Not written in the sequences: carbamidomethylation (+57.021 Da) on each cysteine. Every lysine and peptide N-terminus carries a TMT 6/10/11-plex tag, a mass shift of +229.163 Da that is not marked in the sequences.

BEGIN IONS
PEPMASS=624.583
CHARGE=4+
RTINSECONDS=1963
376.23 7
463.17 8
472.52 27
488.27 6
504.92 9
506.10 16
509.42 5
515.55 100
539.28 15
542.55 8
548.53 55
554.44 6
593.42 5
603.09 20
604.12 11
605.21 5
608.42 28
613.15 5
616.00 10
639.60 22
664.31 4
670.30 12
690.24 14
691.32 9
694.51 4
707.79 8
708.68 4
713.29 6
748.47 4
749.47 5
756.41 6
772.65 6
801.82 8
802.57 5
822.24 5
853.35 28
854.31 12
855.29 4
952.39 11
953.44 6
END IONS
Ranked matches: {"ALLQTHDVVAHEVYSDEALR": "very high, 99%"}
Modifications: only the fixed ones
Formula: C107[13C]4H176N29[15N]O35
Theoretical neutral mass: 2494.3019 Da
Matched intensity: 63%
Bonds covered: 10 of 19
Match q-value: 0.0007
Protein: Peripheral plasma membrane protein CASK (CASK, O14936)
Position in protein: 439-458
Species: Homo sapiens
Marked peaks: [(472.52, "b(11) 3+"), (488.27, "y(4)"), (504.92, "b(7) 2+"), (515.55, "b(12) 3+"), (548.53, "b(13) 3+"), (554.44, "b(8) 2+"), (639.60, "b(10) 2+"), (670.30, "b(16) 3+"), (690.24, "y(6)"), (707.79, "b(11) 2+"), (756.41, "b(5)"), (801.82, "y(14) 2+"), (853.35, "y(7)"), (854.31, "y(7) isotope"), (952.39, "y(8)"), (953.44, "y(8) isotope")]

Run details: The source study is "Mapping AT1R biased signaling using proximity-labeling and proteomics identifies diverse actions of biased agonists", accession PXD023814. In terms of species, the sample is from Homo sapiens. Digestion protease: trypsin. MS/MS fragmentation: CID. Fragment tolerance: 0.5 m/z.